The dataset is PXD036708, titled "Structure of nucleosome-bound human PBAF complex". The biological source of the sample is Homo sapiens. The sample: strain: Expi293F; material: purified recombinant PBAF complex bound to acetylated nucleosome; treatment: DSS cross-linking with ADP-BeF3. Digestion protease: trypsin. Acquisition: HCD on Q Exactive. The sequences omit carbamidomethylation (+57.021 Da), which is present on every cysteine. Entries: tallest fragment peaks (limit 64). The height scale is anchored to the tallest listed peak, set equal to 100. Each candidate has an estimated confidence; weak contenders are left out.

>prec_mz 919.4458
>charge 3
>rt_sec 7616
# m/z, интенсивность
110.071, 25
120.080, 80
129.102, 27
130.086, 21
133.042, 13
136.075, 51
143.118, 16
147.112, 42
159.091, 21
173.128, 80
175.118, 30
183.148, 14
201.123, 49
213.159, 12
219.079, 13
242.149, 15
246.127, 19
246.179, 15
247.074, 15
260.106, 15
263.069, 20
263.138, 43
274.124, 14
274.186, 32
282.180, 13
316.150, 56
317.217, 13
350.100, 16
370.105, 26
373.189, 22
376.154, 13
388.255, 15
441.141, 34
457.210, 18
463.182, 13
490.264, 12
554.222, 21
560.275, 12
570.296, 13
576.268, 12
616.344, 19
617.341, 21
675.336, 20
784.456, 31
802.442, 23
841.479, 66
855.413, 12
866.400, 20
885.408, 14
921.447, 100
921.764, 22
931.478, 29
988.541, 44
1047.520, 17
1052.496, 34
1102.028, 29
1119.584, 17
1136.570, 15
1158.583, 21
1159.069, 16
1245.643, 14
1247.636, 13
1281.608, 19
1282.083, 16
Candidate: SIDM(+15.99)LVCLVSM(+15.99)DIQMFGPDALAAVK
Certainty: 0.99
Precursor error: -5.4 ppm
Share of listed intensity explained: 45%
Backbone bonds with an ion: 15 of 24
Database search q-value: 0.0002
Neutral mass: 2755.316 Da
Order taken from the database: S1-I2, C7-V9, S10-I13, P18-L21
What each peak is: 120.080 immonium F, 173.128 a2, 841.479 y9, 316.150 b3, 201.123 b2, 988.541 y10, 147.112 y1, 784.456 y8, 129.102 y1-H2O, 373.189 int(LVC), 130.086 y1-NH3, 675.336 b6, 1047.520 b9, 1119.584 y11, 350.100 int(SM(+15.99)D), 388.255 y4, 246.179 y2, 242.149 int(AAV), 463.182 b4, 1247.636 y12, 317.217 y3, 133.042 immonium C(cam), 376.154 int(IDM(+15.99)), 855.413 y16^2, 576.268 b5